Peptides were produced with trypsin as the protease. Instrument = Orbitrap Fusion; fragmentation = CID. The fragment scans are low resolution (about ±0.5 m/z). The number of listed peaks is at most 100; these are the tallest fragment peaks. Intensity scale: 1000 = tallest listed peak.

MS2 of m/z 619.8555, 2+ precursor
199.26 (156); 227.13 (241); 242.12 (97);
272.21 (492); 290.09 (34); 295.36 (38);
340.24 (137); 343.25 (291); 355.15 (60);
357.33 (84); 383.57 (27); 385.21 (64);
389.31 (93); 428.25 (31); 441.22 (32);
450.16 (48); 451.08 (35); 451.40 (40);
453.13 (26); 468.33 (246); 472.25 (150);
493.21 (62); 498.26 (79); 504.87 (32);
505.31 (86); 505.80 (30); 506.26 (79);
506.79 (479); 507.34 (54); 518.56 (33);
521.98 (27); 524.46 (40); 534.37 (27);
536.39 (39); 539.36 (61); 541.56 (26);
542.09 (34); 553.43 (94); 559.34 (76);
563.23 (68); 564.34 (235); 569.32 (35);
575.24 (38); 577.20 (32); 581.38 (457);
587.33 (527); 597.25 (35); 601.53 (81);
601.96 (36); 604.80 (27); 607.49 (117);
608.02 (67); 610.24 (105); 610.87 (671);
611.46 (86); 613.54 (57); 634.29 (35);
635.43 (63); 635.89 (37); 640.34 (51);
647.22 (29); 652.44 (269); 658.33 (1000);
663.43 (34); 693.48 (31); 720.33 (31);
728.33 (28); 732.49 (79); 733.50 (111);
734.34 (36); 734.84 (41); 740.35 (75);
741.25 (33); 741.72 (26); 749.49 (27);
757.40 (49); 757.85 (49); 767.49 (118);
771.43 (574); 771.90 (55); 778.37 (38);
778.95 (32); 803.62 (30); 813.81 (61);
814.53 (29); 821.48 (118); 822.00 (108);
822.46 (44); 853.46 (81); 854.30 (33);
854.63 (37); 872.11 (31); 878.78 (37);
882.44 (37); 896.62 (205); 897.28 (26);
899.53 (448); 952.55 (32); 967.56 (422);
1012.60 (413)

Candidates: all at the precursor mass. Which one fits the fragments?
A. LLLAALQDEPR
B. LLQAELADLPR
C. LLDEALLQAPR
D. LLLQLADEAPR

LLLQLADEAPR, labeled D.

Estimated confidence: 99%
Marked peaks: 199.26 -> a2, 227.13 -> b2, 272.21 -> y2, 340.24 -> b3, 343.25 -> y3, 468.33 -> b4, 472.25 -> y4, 506.79 -> y9++, 553.43 -> a5, 564.34 -> b5-NH3, 569.32 -> y5-H2O, 581.38 -> b5, 587.33 -> y5, 610.87 -> precursor-H2O++, 635.43 -> b6-NH3, 640.34 -> y6-H2O, 652.44 -> b6, 658.33 -> y6, 749.49 -> b7-H2O, 767.49 -> b7, 771.43 -> y7, 882.44 -> y8-NH3, 896.62 -> b8, 899.53 -> y8, 967.56 -> b9, 1012.60 -> y9